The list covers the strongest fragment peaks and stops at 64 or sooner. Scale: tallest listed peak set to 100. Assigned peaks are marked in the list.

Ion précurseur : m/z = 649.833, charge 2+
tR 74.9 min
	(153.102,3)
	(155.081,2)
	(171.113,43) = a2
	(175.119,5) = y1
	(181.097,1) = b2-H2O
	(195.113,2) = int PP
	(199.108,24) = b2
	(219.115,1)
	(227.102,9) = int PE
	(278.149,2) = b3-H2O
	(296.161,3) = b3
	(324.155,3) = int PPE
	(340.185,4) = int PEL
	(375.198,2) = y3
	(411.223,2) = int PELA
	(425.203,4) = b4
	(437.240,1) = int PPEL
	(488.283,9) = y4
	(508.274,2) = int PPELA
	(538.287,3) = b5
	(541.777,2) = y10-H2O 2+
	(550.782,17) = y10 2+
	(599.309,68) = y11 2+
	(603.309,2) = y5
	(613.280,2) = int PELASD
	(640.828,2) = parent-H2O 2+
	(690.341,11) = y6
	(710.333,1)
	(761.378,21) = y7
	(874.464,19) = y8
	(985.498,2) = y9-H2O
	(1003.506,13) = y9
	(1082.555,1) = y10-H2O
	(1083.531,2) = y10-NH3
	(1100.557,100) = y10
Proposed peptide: TPPELASDIAER
How sure: very strong
PTMs: none
Intensity explained: 98%
Bonds covered: 10 of 11
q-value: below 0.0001
Species: Aquifex aeolicus

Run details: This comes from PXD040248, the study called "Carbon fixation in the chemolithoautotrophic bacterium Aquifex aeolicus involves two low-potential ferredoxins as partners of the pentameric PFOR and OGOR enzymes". Biological source: Aquifex aeolicus. Experimental condition: strain: VF5; material: cells; medium: SME mineral medium with thiosulfate under H2/CO2; time: late exponential phase; extract: total protein extract (5% SDS), S-Trap digestion. Digestion protease: trypsin. Precursors were fragmented using HCD; instrument: Q Exactive.